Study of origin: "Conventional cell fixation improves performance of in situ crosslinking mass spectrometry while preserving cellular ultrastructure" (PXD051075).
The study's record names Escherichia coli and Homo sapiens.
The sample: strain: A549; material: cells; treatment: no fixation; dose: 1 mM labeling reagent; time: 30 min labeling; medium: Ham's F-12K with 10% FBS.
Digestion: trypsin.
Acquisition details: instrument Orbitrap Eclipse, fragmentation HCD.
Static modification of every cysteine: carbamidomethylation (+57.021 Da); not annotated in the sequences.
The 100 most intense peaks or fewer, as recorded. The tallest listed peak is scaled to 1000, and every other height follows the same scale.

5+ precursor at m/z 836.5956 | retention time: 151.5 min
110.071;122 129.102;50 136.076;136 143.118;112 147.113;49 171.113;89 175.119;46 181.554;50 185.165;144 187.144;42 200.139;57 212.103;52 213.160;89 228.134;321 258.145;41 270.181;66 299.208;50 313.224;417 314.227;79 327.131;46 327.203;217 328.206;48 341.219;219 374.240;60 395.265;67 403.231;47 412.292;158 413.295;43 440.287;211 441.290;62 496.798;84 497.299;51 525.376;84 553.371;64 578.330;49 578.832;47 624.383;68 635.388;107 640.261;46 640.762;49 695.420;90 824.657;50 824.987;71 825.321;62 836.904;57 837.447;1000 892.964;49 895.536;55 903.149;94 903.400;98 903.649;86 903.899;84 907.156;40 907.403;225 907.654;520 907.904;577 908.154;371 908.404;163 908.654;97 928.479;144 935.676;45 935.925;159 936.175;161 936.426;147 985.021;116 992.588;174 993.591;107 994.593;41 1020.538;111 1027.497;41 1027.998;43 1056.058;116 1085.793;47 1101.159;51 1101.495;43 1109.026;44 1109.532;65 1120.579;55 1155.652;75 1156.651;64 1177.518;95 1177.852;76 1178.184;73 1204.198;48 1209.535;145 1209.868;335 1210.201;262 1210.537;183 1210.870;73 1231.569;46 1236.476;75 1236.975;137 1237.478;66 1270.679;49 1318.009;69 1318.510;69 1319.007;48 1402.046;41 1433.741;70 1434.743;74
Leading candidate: LGGIVLPNDGQCHLENN(+0.98)MYTMSHYYDYPSIAHLVQK (prob. 0.60) or LGGIVLPNDGQCHLEN(+0.98)NMYTMSHYYDYPSIAHLVQK (prob. 0.25)
Neutral mass: 4177.942 Da
Labelled peaks (first sequence):
| m/z | ion |
|---|---|
| 147.113 | y1 |
| 374.240 | y3 |
| 624.383 | y5 |
| 695.420 | y6 |
| 895.536 | y8 |
| 992.588 | y9 |
| 496.798 | y9++ |
| 1155.652 | y10 |
| 578.330 | y10++ |
| 1270.679 | y11 |
| 1433.741 | y12 |
| 1231.569 | y20++ |
| 1209.535 | y30+++ |
| 171.113 | b2 |
| 228.134 | b3 |
| 341.219 | b4 |
| 440.287 | b5 |
| 553.371 | b6 |
| 129.102 | y1-H2O |
| 258.145 | y2-NH3 |
| 143.118 | a2 |
| 200.139 | a3 |
| 313.224 | a4 |
| 412.292 | a5 |
| 525.376 | a6 |
| 270.181 | internal-GIV |
| 327.131 | internal-PND |
| 327.203 | internal-GGIV |
| 110.071 | imm H |
| 136.076 | imm Y |
| 314.227 | a4 13C |
| 328.206 | internal-GGIV 13C |
| 413.295 | a5 13C |
| 441.290 | b5 13C |
| 497.299 | y9++ 13C |
| 578.832 | y10++ 13C |
| 993.591 | y9 13C |
| 994.593 | y9 13C2 |
| 1156.651 | y10 13C |
| 1209.868 | y30+++ 13C |
| 1210.201 | y30+++ 13C2 |
| 1210.537 | y30+++ 13C3 |
| 1434.743 | y12 13C |